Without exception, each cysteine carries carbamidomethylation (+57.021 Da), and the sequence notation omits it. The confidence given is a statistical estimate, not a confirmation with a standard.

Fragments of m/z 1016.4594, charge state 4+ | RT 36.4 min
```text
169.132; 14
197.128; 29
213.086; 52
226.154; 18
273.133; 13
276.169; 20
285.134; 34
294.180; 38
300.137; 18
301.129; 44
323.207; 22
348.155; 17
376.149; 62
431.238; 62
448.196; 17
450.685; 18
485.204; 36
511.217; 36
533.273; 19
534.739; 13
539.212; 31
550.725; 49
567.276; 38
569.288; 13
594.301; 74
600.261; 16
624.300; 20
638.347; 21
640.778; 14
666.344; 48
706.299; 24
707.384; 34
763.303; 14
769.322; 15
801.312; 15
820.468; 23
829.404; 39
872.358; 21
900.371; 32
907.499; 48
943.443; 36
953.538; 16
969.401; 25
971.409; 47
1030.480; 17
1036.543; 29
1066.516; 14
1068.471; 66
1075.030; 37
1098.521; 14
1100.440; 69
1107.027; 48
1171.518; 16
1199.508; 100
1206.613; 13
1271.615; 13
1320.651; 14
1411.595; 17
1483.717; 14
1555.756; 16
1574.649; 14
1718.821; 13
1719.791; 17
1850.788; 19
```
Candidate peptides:
1. MPAGNEYHAEVPDYYLPPKEDVYNSM(ox)ESLIYHFK, probability 90%
PTMs: oxidation on M26 | Chemical formula: C186H264N42O57S2 | Calculated monoisotopic mass: 4061.8492 Da | Precursor mass error: -10.0 ppm | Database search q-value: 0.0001 | Source protein: NADH-quinone oxidoreductase subunit D (nuoD, A5FKI7) | Residues: 299-332 | Species: Flavobacterium johnsoniae | Precursor neutral mass: 4061.808 Da
Peaks accounted for: {"internal VP-CO": 169.132, "internal VP": 197.128, "internal PD": 213.086, "internal PK": 226.154, "internal YH-CO": 273.133, "y(2)-H2O": 276.169, "internal HF": 285.134, "y(2)": 294.180, "b(3)": 300.137, "internal YH": 301.129, "internal PPK": 323.207, "internal PDY": 376.149, "y(3)": 431.238, "internal YHF": 448.196, "b(8)²⁺": 450.685, "internal PDYY": 539.212, "b(10)²⁺": 550.725, "internal PPKED": 567.276, "internal PKEDV": 569.288, "y(4)": 594.301, "b(11)²⁺": 600.261, "internal PPKEDV": 666.344, "b(13)²⁺": 706.299, "y(5)": 707.384, "b(7)": 763.303, "y(6)": 820.468, "b(8)": 900.371, "y(7)": 907.499, "b(9)": 971.409, "y(8)": 1036.543, "y(18)-CH4SO²⁺": 1075.030, "y(18)-NH3²⁺": 1098.521, "b(10)": 1100.440, "y(18)²⁺": 1107.027, "a(11)": 1171.518, "b(11)": 1199.508, "y(10)-CH4SO": 1206.613, "y(11)-CH4SO": 1320.651, "b(13)": 1411.595, "y(12)-CH4SO": 1483.717, "b(14)": 1574.649, "b(16)": 1850.788}

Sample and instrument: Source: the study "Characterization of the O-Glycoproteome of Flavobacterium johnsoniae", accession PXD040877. The specimen is from Flavobacterium johnsoniae UW101. Protease: trypsin. The peptides were measured on Orbitrap Fusion Lumos.